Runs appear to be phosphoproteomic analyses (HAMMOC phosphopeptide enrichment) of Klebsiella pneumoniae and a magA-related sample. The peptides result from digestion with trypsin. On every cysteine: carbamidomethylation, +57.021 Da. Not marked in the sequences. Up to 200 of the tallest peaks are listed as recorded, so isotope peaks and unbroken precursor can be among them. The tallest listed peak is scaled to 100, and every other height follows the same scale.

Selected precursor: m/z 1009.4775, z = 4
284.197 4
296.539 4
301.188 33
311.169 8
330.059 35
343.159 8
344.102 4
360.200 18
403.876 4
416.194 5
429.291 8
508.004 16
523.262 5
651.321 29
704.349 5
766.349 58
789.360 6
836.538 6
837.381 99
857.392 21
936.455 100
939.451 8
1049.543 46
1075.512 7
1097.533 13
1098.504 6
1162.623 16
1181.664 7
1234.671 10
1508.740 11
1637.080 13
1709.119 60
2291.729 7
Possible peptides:
1. LVAEAACAEGETIHNM[+15.9949]PGGVDSDQVYAALLVADQYGQR: 90%
Modifications: oxidation on M16 | Chemical formula: C171H268N48O61S2 | Monoisotopic mass: 4033.8786 Da | Precursor error: +0.6 ppm | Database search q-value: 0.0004 | Measured neutral mass: 4033.881 Da
Annotated peaks: 936.46 = y8; 837.38 = y7; 766.35 = y6; 1049.54 = y9; 651.32 = y5; 857.39 = b16^2+; 360.20 = y3; 1162.62 = y10; 343.16 = int DQV; 523.26 = y4; 284.20 = b3